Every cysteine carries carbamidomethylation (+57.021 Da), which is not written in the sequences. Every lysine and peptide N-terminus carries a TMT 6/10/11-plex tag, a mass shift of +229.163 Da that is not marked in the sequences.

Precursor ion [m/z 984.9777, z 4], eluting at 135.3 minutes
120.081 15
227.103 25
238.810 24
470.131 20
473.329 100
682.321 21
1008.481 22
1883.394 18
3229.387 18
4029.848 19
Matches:
#1 YSSDPTGALTEDSIDDTFLPVPEY(+79.97)INQSVPK	0.45
#2 YSSDPTGALTEDSIDDTFLPVPEYINQS(+79.97)VPK	0.10
The doubt is over which residue is modified.
Observed mass: 3935.882 Da
Marked peaks, assuming the first: 120.081 Imm-F | 227.103 internal PE | 470.131 internal PEY(+79.97) | 473.329 y2 | 682.321 b4 | 1008.481 b8

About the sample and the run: The sample material stems from Homo sapiens. Experimental condition: material: epithelial cells; health: HER2-positive breast cancer; extract: phosphotyrosine immunoprecipitation and IMAC phosphopeptide enrichment. The protease used was trypsin. The fragmentation method was HCD, and the measurements were made on Q Exactive.